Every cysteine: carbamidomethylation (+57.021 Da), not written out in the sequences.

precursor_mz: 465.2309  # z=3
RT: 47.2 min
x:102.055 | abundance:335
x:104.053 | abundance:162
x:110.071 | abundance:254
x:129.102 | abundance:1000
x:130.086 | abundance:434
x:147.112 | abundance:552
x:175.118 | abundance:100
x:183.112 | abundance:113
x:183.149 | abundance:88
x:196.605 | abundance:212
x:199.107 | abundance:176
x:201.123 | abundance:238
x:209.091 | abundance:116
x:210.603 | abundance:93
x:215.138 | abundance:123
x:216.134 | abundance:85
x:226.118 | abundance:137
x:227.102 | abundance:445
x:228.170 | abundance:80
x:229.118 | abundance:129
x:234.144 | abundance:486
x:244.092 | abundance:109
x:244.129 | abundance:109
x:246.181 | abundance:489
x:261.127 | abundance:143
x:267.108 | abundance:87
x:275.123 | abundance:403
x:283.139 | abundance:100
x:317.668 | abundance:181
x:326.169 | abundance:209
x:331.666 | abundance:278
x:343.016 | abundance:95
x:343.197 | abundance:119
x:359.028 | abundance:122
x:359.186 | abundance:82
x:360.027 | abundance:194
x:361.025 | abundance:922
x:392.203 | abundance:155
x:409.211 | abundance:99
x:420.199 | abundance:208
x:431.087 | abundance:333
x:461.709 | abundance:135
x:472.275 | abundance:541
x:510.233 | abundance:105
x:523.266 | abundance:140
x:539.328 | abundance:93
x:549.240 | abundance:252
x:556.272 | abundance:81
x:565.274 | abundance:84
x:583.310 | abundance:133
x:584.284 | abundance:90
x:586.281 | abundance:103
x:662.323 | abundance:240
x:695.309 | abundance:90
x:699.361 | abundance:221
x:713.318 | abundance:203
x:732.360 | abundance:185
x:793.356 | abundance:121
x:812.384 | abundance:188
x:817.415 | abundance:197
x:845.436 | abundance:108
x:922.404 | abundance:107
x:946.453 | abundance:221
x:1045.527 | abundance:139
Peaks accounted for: y1-H2O+ 129.10, y1+ 147.11, y4+ 472.28, y2+ 246.18, y1-NH3+ 130.09, b5++ 275.12, imm(E) 102.06, b6++ 331.67, imm(H) 110.07, b5+ 549.24, b6+ 662.32, internal-PEV 326.17, b4+ 420.20, y6+ 732.36, imm(M) 104.05, a4+ 392.20, b8++ 461.71, y5-H2O+ 583.31, y7+ 845.44, b8+ 922.40, b9++ 510.23, b3+ 283.14, b4++ 210.60, y9++ 556.27, y2-H2O+ 228.17
Putative peptide: PGQHELMEPEVK [almost certain]
Modifications: none
Share of listed intensity explained: 49%
Backbone bonds with an ion: 8 of 11
Order taken from the database: P1-Q3, M7-E8

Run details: Organism of origin: Homo sapiens. Sample conditions: material: ejaculated spermatozoa. The protease used was trypsin. Fragmentation = HCD.